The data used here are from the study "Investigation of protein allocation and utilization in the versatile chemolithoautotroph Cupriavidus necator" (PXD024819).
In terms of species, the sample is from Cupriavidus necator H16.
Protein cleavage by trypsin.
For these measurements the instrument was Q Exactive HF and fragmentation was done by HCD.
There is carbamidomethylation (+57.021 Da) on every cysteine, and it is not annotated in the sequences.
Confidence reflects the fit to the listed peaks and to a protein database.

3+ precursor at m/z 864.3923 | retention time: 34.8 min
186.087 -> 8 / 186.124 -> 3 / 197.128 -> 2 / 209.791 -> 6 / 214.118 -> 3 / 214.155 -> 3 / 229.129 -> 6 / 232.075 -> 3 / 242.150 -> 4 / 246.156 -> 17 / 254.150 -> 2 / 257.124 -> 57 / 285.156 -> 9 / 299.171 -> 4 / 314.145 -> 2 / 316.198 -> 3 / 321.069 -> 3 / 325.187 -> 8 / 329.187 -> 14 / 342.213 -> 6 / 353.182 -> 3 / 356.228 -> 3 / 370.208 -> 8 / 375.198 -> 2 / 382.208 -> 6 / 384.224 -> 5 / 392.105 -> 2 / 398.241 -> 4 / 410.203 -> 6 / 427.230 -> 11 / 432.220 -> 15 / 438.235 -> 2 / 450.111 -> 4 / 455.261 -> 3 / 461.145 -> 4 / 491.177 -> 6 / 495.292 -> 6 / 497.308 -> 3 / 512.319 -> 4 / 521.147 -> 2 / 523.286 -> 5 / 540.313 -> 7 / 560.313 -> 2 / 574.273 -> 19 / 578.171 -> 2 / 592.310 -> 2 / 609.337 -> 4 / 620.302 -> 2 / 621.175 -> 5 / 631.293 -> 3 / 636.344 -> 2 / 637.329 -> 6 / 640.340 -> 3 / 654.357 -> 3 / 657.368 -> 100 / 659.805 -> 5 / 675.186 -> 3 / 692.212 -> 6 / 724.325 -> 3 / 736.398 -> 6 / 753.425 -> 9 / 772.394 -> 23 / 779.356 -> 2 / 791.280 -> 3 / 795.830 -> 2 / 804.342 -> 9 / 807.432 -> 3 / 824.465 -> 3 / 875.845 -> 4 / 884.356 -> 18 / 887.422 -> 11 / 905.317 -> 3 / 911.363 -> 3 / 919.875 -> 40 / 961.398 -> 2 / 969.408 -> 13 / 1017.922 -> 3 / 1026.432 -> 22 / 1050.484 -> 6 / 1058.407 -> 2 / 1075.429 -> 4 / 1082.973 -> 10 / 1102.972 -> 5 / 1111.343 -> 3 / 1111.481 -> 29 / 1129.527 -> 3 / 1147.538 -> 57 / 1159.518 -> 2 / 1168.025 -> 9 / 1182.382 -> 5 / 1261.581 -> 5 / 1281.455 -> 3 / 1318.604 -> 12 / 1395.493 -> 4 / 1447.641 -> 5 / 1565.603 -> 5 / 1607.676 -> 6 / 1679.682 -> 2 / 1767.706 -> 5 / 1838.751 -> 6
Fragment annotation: [(246.156, "y2"), (375.198, "y3"), (432.220, "y4"), (560.313, "y5"), (657.368, "y6"), (329.187, "y6 2+"), (772.394, "y7"), (887.422, "y8"), (1050.484, "y9"), (1147.538, "y10"), (574.273, "y10 2+"), (1261.581, "y11"), (631.293, "y11 2+"), (1318.604, "y12"), (659.805, "y12 2+"), (1447.641, "y13"), (724.325, "y13 2+"), (1607.676, "y14"), (804.342, "y14 2+"), (1767.706, "y15"), (884.356, "y15 2+"), (1838.751, "y16"), (919.875, "y16 2+"), (969.408, "y17 2+"), (1026.432, "y18 2+"), (1082.973, "y19 2+"), (1111.481, "y20 2+"), (1168.025, "y21 2+"), (257.124, "b3"), (370.208, "b4"), (427.230, "b5"), (540.313, "b6"), (654.357, "b7"), (753.425, "b8"), (824.465, "b9"), (640.340, "y6-NH3"), (1129.527, "y10-H2O"), (795.830, "y14-NH3 2+"), (875.845, "y15-NH3 2+"), (911.363, "y16-NH3 2+"), (1017.922, "y18-NH3 2+"), (1102.972, "y20-NH3 2+"), (1159.518, "y21-NH3 2+"), (353.182, "b4-NH3"), (410.203, "b5-NH3"), (523.286, "b6-NH3"), (636.344, "b7-H2O"), (637.329, "b7-NH3"), (736.398, "b8-NH3"), (807.432, "b9-NH3"), (229.129, "a3"), (342.213, "a4"), (512.319, "a6"), (186.087, "internal GQ"), (186.124, "internal KG"), (214.118, "internal NV"), (214.155, "internal QL-CO"), (232.075, "internal AC"), (242.150, "internal QL"), (285.156, "internal GLN"), (299.171, "internal GQL"), (321.069, "internal CC"), (384.224, "internal GLNV"), (392.105, "internal ACC"), (398.241, "internal LGLN"), (450.111, "internal CCE"), (461.145, "internal CEGN"), (491.177, "internal VACC"), (521.147, "internal ACCE")]
Candidate: AGQLGLNVACCEGNPYDDPKGEAR
Assignment confidence: 99%
Modifications: only the fixed ones
Formula: C106H167N33O39S2
Theoretical neutral mass: 2590.1540 Da
Precursor mass error: +0.4 ppm
Explained intensity: 87%
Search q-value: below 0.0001
Protein match: Dihydrolipoyl dehydrogenase (odhL, P52992)
Organism: Cupriavidus necator
Precursor neutral mass: 2590.155 Da
Order not shown by the fragments: A1-Q3, A23-R24